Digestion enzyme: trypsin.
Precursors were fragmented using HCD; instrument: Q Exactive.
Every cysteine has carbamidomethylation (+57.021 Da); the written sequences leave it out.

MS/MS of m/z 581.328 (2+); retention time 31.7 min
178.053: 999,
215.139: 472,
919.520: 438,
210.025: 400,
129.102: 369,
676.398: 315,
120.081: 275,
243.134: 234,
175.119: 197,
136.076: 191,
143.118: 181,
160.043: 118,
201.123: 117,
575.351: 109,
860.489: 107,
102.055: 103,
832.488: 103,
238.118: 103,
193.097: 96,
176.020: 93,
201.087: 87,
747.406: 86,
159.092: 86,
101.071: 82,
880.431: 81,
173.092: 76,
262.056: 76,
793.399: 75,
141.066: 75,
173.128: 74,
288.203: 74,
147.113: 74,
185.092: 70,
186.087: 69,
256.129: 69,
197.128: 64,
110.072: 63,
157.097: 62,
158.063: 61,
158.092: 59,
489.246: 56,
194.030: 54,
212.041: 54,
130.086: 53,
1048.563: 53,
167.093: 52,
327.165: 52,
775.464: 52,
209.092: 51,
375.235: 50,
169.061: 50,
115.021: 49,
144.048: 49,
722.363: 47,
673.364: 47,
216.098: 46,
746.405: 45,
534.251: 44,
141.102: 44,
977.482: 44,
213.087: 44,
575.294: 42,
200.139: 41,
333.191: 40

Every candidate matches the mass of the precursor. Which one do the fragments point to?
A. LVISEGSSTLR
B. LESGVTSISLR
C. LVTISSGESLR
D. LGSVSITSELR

Candidate B. Ion types: b and y; matched: 3 for A, 10 for B, 4 for C and 3 for D.

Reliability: 0.99
Fragment matches: {"a2": 215.14, "y9": 919.52, "y6": 676.40, "b2": 243.13, "y1": 175.12, "y5": 575.35, "imm. E": 102.06, "y8": 832.49, "y2": 288.20, "y1-NH3": 158.09, "y10": 1048.56, "y7": 775.46, "y3": 375.24}